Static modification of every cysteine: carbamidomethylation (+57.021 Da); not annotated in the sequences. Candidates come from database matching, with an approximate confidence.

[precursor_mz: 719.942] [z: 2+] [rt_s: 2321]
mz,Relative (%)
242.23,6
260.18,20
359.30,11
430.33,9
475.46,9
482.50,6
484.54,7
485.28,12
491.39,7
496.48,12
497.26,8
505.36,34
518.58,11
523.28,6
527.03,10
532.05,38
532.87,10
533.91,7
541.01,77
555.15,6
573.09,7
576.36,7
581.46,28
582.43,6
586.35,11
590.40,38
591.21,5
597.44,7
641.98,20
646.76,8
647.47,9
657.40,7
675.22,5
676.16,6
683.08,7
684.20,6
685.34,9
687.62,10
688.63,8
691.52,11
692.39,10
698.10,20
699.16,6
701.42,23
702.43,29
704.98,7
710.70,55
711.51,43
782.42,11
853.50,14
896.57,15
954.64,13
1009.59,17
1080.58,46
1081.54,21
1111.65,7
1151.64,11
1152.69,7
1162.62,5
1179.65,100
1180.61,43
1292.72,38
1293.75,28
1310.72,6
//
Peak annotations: 242.23 -> y(2)-H2O, 260.18 -> y(2), 359.30 -> y(3), 430.33 -> y(4), 485.28 -> b(5), 505.36 -> b(10)++, 541.01 -> b(11)++, 586.35 -> b(6), 590.40 -> b(12)++, 657.40 -> y(6), 691.52 -> y(13)++, 710.70 -> precursor-H2O++, 782.42 -> b(8), 853.50 -> y(8), 896.57 -> b(9), 954.64 -> y(9), 1009.59 -> b(10), 1080.58 -> b(11), 1081.54 -> b(11) isotope, 1151.64 -> a(12), 1162.62 -> b(12)-NH3, 1179.65 -> b(12), 1180.61 -> b(12) isotope, 1292.72 -> b(13), 1293.75 -> b(13) isotope
Possible peptides:
1. GSALRTPVNLAVLK, firm, 99%
Modifications: none; Molecular formula: C64H115N19O18; Monoisotopic mass: 1437.8667 Da; Matched intensity: 60%; Bonds covered: 9 of 13; Measured neutral mass: 1437.869 Da; Order not fixed by the main ion series: S2-R5, P7-V8

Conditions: Conditions of this sample: run type: standard; material: synthetic tryptic peptide pool. How were the spectra acquired? On Orbitrap Fusion ETD, using CID. The fragment scans are low resolution (about ±0.5 m/z). These are synthetic peptides, not a digest.